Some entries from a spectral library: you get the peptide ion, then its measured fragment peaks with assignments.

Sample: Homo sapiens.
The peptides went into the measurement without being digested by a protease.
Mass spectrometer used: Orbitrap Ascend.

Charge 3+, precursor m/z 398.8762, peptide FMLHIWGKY
120.081 | 100 F immonium
203.118 | 38
803.421 | 33 y6
129.102 | 29
110.071 | 24 H immonium
553.277 | 22 y4
271.144 | 21
251.150 | 21
382.191 | 21 int. MLH
381.132 | 14
200.165 | 13
363.158 | 13
217.137 | 12
797.456 | 12
186.124 | 12
916.502 | 11 y7
251.122 | 11 a2
1047.545 | 11 y8
666.361 | 10 y5
381.170 | 10
727.360 | 9
367.198 | 9 y3
165.055 | 9
139.075 | 8
223.155 | 8
299.163 | 7
738.374 | 7
169.086 | 7
310.176 | 6 y2
111.044 | 6
467.240 | 6
372.204 | 6 int. WGK
363.182 | 6
364.236 | 6 int. LHI
123.081 | 6
153.091 | 6
179.107 | 5
133.086 | 5
345.171 | 5
199.073 | 4
165.091 | 4
184.074 | 4
381.098 | 4
437.231 | 4 int. HIW
1196.023 | 4
195.101 | 4
494.252 | 4 int. HIWG
495.277 | 4 int. MLHI
607.339 | 3
217.124 | 3
381.280 | 3
317.156 | 3
237.112 | 3
382.163 | 3
229.157 | 3
866.468 | 3
337.140 | 3
353.198 | 3
293.151 | 3 y2-NH3
243.138 | 3
381.204 | 3
326.582 | 3
371.152 | 3
345.209 | 3
Assignment confidence: 99%

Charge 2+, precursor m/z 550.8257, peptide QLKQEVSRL
1082.632 | 100
1100.643 | 35 parent
859.501 | 22 y7
731.405 | 16 y6
969.548 | 9 b8
603.347 | 7 y5
129.102 | 6
1065.591 | 6
542.813 | 3
196.145 | 3
224.139 | 3 b2-H2O
474.303 | 3 y4
214.155 | 3 a2
970.531 | 3
375.235 | 2 y3
951.537 | 2 b8-H2O
714.380 | 2 y6-NH3
197.129 | 1
972.588 | 1 y8
221.084 | 1
713.395 | 1 y6-H2O
481.278 | 1 b4-NH3
463.265 | 1
746.416 | 1
352.234 | 1 b3-H2O
494.283 | 1
Assignment confidence: 99%

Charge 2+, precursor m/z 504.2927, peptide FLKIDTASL
219.134 | 100 y2
747.428 | 81 y7
789.452 | 72 b7
120.081 | 67 F immonium
233.165 | 57 a2
563.096 | 50
132.102 | 47 y1
876.479 | 45 b8
281.051 | 40
133.086 | 33
416.038 | 31
989.567 | 29
173.129 | 25
691.342 | 24
804.425 | 24
529.299 | 23
129.102 | 23
149.045 | 21
599.118 | 21
250.119 | 20
858.475 | 18 b8-H2O
729.417 | 18 y7-H2O
643.322 | 18
136.076 | 17
718.413 | 15 b6
166.087 | 15
511.288 | 14
201.124 | 14 y2-H2O
756.403 | 13
616.332 | 13
233.150 | 13
203.139 | 13
299.062 | 12
676.369 | 12
253.119 | 11
875.464 | 11
763.396 | 11
786.412 | 11
598.320 | 10
261.161 | 10 b2
702.417 | 10
780.394 | 10
357.213 | 9 int. KID
771.444 | 9 b7-H2O
502.339 | 8 b4
860.515 | 8 y8
415.039 | 8
842.504 | 8 y8-H2O
137.060 | 8
345.977 | 7
177.113 | 7
488.238 | 7 y5-H2O
187.145 | 7
283.176 | 7
327.202 | 7
401.205 | 7 int. IDTA
668.450 | 6
113.060 | 6
360.029 | 6
383.192 | 6
389.256 | 6 b3
381.233 | 6
110.072 | 6
301.129 | 6
Assignment confidence: 99%

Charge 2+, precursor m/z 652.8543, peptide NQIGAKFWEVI
1303.694 | 100
1074.540 | 58 b9
243.109 | 43 b2
120.081 | 36 F immonium
265.164 | 35
818.420 | 29
949.518 | 26 y8
931.505 | 24 y8-H2O
136.076 | 23
832.437 | 22
1062.604 | 22 y9
431.087 | 19
719.356 | 18
356.193 | 18 b3
871.430 | 17
159.092 | 17 W immonium
129.102 | 16
355.071 | 16
184.074 | 16
476.307 | 16
971.554 | 15
226.083 | 14 b2-NH3
341.018 | 13
263.146 | 13
231.171 | 13 y2
1057.516 | 13 b9-NH3
132.102 | 13 y1
758.350 | 12
1063.591 | 10
182.082 | 9
177.113 | 9
537.775 | 9 b9++
343.017 | 9
359.029 | 9
485.285 | 8
239.150 | 8
190.052 | 8
201.124 | 8
617.319 | 8
853.422 | 8
871.819 | 7
721.046 | 7
694.569 | 7
429.089 | 7
209.056 | 7
564.295 | 7
690.362 | 7
1067.580 | 7
945.509 | 7
497.798 | 7
634.341 | 7
247.129 | 7
200.139 | 6
155.070 | 6
635.334 | 6
595.282 | 6
331.176 | 6
283.176 | 6
165.055 | 6
386.219 | 6
415.200 | 6 int. WEV
825.623 | 6
734.835 | 6
137.060 | 5
Assignment confidence: 99%

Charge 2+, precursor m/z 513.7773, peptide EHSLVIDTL
566.294 | 100 b5
794.405 | 63 b7
233.150 | 46 y2
877.443 | 43 b8-H2O
679.378 | 42 b6
895.453 | 39 b8
330.166 | 37 y3-H2O
548.283 | 36 b5-H2O
449.215 | 35 b4-H2O
267.109 | 30 b2
467.226 | 26 b4
132.102 | 22 y1
990.526 | 22
776.393 | 20 b7-H2O
189.087 | 20 int. DT-CO
217.082 | 19 int. DT
1025.490 | 17
354.141 | 16 b3
538.299 | 16 a5
661.367 | 16 b6-H2O
1026.692 | 16
249.098 | 15 b2-H2O
1008.546 | 14
336.131 | 14 b3-H2O
215.139 | 12 y2-H2O
443.251 | 11 y4-H2O
187.144 | 11
431.204 | 10
229.118 | 9 int. ID
520.289 | 9
775.432 | 7
284.161 | 7
862.508 | 7
651.384 | 7 a6
849.455 | 6
859.433 | 6
825.512 | 6
421.220 | 5
972.516 | 5
782.366 | 5
171.077 | 5
312.156 | 5
300.192 | 5 int. SLV
944.523 | 4
221.103 | 4
144.066 | 4
199.071 | 4 int. DT-H2O
465.246 | 4
136.076 | 4
110.071 | 4 H immonium
800.526 | 4
712.425 | 4
774.429 | 3
199.181 | 3
912.408 | 3
184.074 | 3
318.120 | 3
764.448 | 3
764.360 | 3
437.250 | 3 int. HSLV
403.210 | 3
528.304 | 3
243.134 | 3
542.319 | 3 y5-H2O
Assignment confidence: 99%